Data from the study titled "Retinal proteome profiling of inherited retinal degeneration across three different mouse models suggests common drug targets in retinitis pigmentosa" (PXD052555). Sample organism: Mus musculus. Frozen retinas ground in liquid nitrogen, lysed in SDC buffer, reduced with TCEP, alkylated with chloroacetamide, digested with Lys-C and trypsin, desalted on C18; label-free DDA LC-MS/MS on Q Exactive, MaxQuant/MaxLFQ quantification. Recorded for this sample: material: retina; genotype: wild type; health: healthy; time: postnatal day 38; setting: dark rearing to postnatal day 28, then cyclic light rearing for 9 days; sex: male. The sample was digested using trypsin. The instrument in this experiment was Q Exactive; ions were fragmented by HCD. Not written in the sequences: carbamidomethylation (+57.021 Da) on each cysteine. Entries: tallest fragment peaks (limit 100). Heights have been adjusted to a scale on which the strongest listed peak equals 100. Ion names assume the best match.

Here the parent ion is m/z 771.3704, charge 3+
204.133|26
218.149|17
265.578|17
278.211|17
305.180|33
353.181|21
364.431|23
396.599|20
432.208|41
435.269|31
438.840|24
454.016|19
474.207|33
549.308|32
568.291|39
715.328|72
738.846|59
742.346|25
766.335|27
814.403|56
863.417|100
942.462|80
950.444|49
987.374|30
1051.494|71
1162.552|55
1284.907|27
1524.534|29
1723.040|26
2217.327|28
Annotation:
863.417: y9
432.208: y9 2+
950.444: y10 +S
1051.494: y11 +T
715.328: b6
814.403: b7 +V
942.462: b8 +Q
1162.552: b10 +YG
Match: RQDSDLVQYGVTSPSSAEASSK
Posterior probability: 0.90
Chemical formula: C95H154N28O39; Calculated monoisotopic mass: 2311.0928 Da; Error: -1.5 ppm; Matched intensity: 47%; Cleavages seen: 7 of 21